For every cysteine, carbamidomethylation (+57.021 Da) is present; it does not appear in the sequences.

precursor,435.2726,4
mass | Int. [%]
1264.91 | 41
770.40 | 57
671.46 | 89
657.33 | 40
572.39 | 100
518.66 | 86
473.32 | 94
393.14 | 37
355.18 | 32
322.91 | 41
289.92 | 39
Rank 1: AIGEKVENLLVVGIKR (fairly confident, 90%)
Modified residues: none
Formula: C78H140N22O22
Calculated mass: 1737.0513 Da
Error: +5.8 ppm
Explained intensity: 56%
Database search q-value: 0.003
Fragment ions: y4 = 473.32 | y5 = 572.39 | y6 = 671.46 | y14+++ = 518.66

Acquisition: The origin of the sample is Myxococcus xanthus. Sample conditions: material: cells; treatment: biotin 100 µM and cephalexin 35 µg/ml; time: 4 h; medium: 1% CTT liquid medium; extract: streptavidin enrichment of biotinylated proteins, on-bead tryptic digest. Protein cleavage by trypsin. For these measurements the instrument was Orbitrap Exploris 480 and fragmentation was done by HCD.